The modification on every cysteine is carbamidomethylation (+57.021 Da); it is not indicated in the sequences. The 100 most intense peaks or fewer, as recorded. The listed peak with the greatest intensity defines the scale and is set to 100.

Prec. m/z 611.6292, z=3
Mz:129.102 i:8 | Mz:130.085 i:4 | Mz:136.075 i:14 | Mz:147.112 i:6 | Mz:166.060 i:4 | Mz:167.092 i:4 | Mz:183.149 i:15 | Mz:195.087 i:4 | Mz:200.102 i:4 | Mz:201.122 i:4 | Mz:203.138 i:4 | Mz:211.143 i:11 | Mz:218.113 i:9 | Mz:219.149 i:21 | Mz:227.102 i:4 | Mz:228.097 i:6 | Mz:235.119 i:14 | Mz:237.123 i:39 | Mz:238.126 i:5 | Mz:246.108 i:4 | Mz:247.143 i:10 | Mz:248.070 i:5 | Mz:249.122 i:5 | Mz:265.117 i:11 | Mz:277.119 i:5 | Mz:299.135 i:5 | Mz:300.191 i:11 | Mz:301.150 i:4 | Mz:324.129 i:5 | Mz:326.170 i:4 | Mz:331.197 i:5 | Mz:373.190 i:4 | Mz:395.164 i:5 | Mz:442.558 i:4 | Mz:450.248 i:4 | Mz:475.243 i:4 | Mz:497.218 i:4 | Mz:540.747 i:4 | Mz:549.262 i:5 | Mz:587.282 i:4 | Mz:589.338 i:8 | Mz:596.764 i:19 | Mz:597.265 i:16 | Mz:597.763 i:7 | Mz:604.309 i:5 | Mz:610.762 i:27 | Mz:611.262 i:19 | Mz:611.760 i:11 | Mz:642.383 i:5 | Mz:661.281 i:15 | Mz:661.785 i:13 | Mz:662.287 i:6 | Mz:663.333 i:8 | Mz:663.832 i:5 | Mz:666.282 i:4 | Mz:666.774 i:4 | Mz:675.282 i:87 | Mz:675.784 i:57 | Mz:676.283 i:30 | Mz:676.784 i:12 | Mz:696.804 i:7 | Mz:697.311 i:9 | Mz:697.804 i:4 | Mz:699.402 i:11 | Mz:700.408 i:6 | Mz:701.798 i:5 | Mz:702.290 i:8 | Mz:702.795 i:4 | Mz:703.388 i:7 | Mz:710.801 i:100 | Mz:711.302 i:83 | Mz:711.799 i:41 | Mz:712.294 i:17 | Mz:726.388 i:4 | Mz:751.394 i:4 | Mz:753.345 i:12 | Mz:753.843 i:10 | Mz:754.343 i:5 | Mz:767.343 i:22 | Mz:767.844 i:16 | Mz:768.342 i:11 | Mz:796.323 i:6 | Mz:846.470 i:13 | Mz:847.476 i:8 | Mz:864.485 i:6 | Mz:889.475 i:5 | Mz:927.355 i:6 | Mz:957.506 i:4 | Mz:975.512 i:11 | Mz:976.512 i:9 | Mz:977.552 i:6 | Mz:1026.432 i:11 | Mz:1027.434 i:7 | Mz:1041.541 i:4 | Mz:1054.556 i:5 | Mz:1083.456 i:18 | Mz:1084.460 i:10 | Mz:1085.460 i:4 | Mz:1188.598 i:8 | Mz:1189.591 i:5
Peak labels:
203.138,y2
300.191,y3
301.150,b3
324.129,internal-GHE
395.164,internal-GHEA
549.262,b5
666.282,b12-H2O^2
666.774,b12-NH3^2
675.282,b12^2
675.784,b12^2 13C
676.283,b12^2 13C2
676.784,b12^2 13C3
701.798,b13-H2O^2
702.290,b13-NH3^2
702.795,b13-NH3^2 13C
710.801,b13^2
711.302,b13^2 13C
711.799,b13^2 13C2
712.294,b13^2 13C3
767.343,b14^2
767.844,b14^2 13C
768.342,b14^2 13C2
796.323,b7
1026.432,b9
1027.434,b9 13C
1083.456,b10
1084.460,b10 13C
1085.460,b10 13C2
Possible sequences:
- KGDTFSCMVGHEALPLA, confident, 99%
Molecular formula: C79H125N21O25S2
Calculated monoisotopic mass: 1831.8597 Da
Error: +3.3 ppm
Share of listed intensity explained: 50%
Protein match: Immunoglobulin heavy constant alpha 1 (IGHA1, P01876)
Organism: Homo sapiens
Termini: one end was not made by the enzyme
Residues the ladder does not order: K1-D3, T4-F5, S6-C7, M8-V9, H11-E12, L16-A17

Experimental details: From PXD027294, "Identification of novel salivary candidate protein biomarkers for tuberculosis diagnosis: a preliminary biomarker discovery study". The sample is from Homo sapiens. Experimental condition: material: saliva. The protease used was trypsin. Spectra from Q Exactive, fragmentation method HCD.